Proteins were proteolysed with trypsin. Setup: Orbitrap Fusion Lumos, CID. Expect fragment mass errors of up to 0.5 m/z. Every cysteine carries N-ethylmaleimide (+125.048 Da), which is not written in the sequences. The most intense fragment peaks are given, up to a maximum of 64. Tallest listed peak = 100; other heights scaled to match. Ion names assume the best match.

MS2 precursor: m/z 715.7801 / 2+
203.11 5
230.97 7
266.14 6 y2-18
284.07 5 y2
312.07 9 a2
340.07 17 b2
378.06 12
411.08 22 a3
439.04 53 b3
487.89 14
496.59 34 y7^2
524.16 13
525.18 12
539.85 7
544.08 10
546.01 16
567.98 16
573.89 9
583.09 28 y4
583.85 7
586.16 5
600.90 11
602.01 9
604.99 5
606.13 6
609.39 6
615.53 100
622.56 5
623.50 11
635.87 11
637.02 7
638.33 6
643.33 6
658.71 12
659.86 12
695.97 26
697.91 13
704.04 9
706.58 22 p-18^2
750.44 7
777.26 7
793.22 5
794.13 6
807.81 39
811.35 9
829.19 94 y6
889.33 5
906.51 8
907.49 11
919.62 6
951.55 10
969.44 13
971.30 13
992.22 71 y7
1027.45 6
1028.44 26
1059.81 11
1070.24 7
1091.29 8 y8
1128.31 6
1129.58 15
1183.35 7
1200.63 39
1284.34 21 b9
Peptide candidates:
  [Gln->pyro-Glu]-QCVYDMCAHK: 0.99
Modifications: cyclisation to pyroglutamate on the N-terminus
Theoretical neutral mass: 1429.5465 Da
Precursor mass error: -0.6 ppm
Species: Mus musculus
Neutral mass: 1429.546 Da